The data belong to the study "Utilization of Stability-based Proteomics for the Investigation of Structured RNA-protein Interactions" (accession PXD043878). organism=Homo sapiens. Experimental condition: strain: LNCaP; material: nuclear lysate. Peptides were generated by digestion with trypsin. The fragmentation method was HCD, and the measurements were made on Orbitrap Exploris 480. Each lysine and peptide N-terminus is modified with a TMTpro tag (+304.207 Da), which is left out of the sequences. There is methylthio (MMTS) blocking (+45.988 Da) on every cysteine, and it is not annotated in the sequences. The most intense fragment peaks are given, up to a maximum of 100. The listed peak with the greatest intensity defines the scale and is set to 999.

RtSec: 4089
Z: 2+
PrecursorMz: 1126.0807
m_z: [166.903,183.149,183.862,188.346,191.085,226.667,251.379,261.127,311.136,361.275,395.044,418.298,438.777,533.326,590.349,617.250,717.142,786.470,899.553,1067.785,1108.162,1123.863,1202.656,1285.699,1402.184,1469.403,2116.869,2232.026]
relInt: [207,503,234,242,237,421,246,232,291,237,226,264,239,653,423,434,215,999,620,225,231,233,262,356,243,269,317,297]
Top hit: IDGPVISESTPIAETIM(+15.99)AS (prob. 90%)
PTMs: oxidation on M17 | Monoisotopic mass: 2250.1626 Da | Precursor mass error: -7.0 ppm | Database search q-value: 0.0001 | Species: Homo sapiens | Peptide ends: one end was not made by the enzyme | Order taken from the database: P4-V5, S7-S9, T10-S19
Fragment assignments: 418.298: b1; 533.326: b2; 590.349: b3; 786.470: b5; 899.553: b6; 1202.656: b9; 1285.699: b10-H2O